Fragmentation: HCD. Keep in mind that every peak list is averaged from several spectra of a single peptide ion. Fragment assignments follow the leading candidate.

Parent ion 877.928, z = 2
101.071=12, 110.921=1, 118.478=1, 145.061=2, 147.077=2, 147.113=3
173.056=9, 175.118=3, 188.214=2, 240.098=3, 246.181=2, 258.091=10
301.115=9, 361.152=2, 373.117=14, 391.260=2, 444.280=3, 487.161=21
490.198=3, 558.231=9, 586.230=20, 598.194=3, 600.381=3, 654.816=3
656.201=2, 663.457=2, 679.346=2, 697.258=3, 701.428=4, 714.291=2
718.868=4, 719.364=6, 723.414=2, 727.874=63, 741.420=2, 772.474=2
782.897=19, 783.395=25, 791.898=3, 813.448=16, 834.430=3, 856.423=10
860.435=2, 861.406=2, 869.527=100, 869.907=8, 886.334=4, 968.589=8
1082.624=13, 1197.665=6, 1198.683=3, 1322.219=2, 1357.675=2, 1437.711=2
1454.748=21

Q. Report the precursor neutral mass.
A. Applying (m/z − 1.00728) × 2 yields 1753.841 Da.

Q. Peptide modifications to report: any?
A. Yes. Modification(s): carbamylation on the N-terminus and carbamidomethylation on C4.

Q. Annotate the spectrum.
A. 147.113 is y(1), 246.181 is y(2), 444.280 is y(4), 600.381 is y(5), 701.428 is y(6), 772.474 is y(7), 869.527 is y(8), 968.589 is y(9), 1082.624 is y(10), 1197.665 is y(11), 1357.675 is y(12), 679.346 is y(12)^2, 1454.748 is y(13), 727.874 is y(13)^2, 791.898 is y(14)^2, 173.056 is b(1), 301.115 is b(2), 886.334 is b(7), 1437.711 is y(13)-NH3, 718.868 is y(13)-H2O^2, 719.364 is y(13)-NH3^2, 782.897 is y(14)-H2O^2, 783.395 is y(14)-NH3^2, 656.201 is b(5)-NH3, 145.061 is a(1), 258.091 is internal-PC[+57.0215], 373.117 is internal-PC[+57.0215]D, 487.161 is internal-PC[+57.0215]DN, 586.230 is internal-PC[+57.0215]DNV, 101.071 is imm. Q, 1198.683 is y(11) M+1

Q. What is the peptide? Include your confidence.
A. [+43.0058]-EQPC[+57.0215]DNVPATRPTVK (99%)